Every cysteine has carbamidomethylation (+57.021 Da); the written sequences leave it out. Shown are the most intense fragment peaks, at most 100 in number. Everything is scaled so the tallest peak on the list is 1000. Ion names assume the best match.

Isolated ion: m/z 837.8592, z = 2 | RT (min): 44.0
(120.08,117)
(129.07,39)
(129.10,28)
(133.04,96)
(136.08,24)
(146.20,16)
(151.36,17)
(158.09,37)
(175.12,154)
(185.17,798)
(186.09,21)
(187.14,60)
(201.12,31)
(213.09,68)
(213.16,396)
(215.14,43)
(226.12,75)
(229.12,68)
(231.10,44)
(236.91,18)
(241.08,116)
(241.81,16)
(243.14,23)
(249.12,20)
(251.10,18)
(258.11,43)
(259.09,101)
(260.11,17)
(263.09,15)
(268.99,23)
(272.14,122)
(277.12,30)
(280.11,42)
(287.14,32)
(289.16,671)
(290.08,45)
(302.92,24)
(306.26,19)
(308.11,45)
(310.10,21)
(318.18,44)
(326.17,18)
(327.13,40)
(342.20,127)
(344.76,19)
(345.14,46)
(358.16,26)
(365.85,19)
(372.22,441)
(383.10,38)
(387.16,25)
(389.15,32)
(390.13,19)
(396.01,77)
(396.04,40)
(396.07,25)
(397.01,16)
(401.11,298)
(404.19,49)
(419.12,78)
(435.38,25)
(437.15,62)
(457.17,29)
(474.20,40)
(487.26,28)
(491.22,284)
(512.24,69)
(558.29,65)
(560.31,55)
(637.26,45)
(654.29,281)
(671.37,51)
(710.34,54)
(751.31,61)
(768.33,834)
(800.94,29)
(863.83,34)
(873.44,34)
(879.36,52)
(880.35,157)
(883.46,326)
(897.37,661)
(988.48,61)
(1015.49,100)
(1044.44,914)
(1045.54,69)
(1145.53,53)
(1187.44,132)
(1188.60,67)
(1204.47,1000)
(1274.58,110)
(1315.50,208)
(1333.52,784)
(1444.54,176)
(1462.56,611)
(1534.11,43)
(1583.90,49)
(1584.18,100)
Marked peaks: immonium F 120.08, immonium C(cam) 133.04, immonium Y 136.08, y1-NH3 158.09, y1 175.12, a2 185.17, int. VE-CO 201.12, b2 213.16, int. VE 229.12, int. EE-CO 231.10, int. EE-H2O 241.08, int. FE-CO 249.12, int. YS 251.10, int. EE 259.09, y2-NH3 272.14, int. FE 277.12, int. CF-CO 280.11, y2 289.16, int. EC 290.08, int. CF 308.11, b3 342.20, int. VEE 358.16, y3-NH3 387.16, int. EEC-H2O 401.11, y3 404.19, int. EEC 419.12, int. ECF 437.15, y4-NH3 474.20, y4 491.22, y5-NH3 637.26, y5 654.29, y6-NH3 751.31, y6 768.33, y7-H2O 879.36, y7-NH3 880.35, y7 897.37, y8 1044.44, y9-NH3 1187.44, y9 1204.47, y10-H2O 1315.50, y10 1333.52, y11-H2O 1444.54, y11 1462.56
Leading candidate: LVEECFENYSDNR [almost certain]
Formula: C70H103N19O27S
Calculated monoisotopic mass: 1673.6992 Da
Bond coverage: 11 of 12
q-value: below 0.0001
From protein: Transcription elongation factor GreA (greA, A0A0B7GV08)
Location: 599-611
Residues the ladder does not order: L1-V2

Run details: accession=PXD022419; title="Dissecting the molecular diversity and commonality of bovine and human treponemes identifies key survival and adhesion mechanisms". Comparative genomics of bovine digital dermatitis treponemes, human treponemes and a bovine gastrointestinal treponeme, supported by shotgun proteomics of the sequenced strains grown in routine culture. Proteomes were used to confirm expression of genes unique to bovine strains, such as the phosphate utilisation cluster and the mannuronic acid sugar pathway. The protease here was trypsin. The instrument in this experiment was Q Exactive.